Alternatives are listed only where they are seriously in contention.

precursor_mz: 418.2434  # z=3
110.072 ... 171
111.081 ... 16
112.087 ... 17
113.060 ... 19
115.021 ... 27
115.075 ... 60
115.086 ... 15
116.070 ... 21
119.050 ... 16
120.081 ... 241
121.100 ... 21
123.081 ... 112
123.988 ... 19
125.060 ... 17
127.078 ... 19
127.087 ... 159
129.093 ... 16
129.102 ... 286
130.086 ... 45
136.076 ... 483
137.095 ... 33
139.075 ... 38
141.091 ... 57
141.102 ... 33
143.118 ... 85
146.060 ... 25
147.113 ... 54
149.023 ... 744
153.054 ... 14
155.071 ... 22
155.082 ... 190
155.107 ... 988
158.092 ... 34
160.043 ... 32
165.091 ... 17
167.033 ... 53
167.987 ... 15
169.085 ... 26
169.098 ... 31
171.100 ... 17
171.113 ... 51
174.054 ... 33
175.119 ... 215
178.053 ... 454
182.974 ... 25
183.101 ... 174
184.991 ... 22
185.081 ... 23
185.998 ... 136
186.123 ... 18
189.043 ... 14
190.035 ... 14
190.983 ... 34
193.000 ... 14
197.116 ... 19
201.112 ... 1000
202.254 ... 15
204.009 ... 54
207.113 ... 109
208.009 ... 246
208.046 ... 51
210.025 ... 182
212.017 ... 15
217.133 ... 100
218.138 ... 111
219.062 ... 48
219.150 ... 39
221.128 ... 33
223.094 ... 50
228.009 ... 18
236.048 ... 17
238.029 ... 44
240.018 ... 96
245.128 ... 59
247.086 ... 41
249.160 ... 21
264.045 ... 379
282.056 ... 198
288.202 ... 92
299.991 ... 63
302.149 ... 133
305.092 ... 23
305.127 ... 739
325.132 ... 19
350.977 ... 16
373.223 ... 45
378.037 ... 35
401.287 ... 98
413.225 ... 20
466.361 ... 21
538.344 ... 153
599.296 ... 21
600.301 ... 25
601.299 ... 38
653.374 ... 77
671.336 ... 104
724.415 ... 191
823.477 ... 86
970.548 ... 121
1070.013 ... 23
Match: KGPFVADHLLR
How sure: 0.99
Molecular formula: C58H93N17O14 | Calculated mass: 1251.7088 Da | Precursor mass error: -0.3 ppm | Bonds covered: 9 of 10 | Organism: Synechococcus elongatus | Observed mass: 1251.708 Da | Residues whose order the peaks leave open: K1-G2
Peak identities:
* 110.072 = imm H
* 112.087 = imm R-NH3
* 120.081 = imm F
* 158.092 = y1-NH3
* 169.098 = b2-NH3
* 175.119 = y1
* 186.123 = b2
* 207.113 = b4-NH3++
* 288.202 = y2
* 401.287 = y3
* 538.344 = y4
* 653.374 = y5
* 724.415 = y6
* 823.477 = y7
* 970.548 = y8

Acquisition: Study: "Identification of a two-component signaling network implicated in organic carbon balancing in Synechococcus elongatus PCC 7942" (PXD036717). The sample analysed here came from Synechococcus elongatus PCC 7942 = FACHB-805. The proteins underwent trypsin digestion. MS used: Q Exactive. Note that fragments of known charge are reported as if singly charged.